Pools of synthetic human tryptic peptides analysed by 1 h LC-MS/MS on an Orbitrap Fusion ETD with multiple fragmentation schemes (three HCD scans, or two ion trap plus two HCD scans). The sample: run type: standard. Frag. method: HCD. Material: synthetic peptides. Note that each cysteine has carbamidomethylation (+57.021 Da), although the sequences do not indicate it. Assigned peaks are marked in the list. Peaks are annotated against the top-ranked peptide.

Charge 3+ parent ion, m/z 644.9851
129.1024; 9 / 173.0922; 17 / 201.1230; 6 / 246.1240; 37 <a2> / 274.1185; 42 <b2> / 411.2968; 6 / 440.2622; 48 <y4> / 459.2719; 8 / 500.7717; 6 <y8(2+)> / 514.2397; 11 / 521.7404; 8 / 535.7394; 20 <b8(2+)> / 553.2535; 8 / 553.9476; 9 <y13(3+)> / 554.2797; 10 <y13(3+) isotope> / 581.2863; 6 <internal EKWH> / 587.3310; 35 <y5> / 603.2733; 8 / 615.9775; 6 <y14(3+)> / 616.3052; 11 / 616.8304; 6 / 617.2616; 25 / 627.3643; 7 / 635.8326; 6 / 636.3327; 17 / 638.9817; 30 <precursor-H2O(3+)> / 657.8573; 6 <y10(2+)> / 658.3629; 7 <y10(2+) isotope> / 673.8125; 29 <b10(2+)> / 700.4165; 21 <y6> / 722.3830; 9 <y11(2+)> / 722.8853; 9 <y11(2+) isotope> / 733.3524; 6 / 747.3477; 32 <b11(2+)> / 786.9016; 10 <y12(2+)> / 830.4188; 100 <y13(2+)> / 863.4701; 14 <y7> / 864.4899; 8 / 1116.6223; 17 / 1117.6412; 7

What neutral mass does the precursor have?
The expression (m/z − 1.00728) × 3 evaluates to 1931.933 Da.

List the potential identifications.
SWSEEKWHYLFPAPR [secure]